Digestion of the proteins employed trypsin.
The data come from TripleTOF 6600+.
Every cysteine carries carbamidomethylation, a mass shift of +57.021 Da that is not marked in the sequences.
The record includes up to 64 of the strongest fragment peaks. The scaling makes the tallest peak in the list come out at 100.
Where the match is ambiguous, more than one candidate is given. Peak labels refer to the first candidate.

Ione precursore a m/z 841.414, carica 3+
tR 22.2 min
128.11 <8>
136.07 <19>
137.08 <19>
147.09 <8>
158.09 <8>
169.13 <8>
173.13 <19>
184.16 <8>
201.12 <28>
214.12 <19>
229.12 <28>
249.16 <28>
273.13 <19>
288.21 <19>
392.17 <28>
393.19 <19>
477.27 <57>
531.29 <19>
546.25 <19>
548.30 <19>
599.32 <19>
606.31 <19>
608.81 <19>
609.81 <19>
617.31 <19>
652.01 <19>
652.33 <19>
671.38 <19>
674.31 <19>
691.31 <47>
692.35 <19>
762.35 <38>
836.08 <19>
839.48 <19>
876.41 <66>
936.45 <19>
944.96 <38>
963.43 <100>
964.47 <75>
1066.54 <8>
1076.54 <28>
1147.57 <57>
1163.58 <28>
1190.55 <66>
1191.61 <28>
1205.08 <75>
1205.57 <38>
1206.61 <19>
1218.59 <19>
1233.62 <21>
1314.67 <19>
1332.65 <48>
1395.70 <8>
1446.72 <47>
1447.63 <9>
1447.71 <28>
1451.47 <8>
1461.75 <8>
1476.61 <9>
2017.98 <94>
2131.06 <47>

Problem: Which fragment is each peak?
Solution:
963.43  y8
2017.98  y18
964.47  b8
1205.08  y21++
876.41  y7
1190.55  y10
1147.57  y20++
691.31  y5
1446.72  b13
2131.06  y19
762.35  y6
944.96  y17++
201.12  a2
229.12  b2
392.17  b3
1233.62  b11
136.07  immonium Y
288.21  y2
531.29  y4
617.31  b11++
936.45  y17-NH3++
1314.67  b12-H2O

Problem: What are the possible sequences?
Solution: IDYLESSRPTAVNLSNACNEIR
Chance of being right: 99%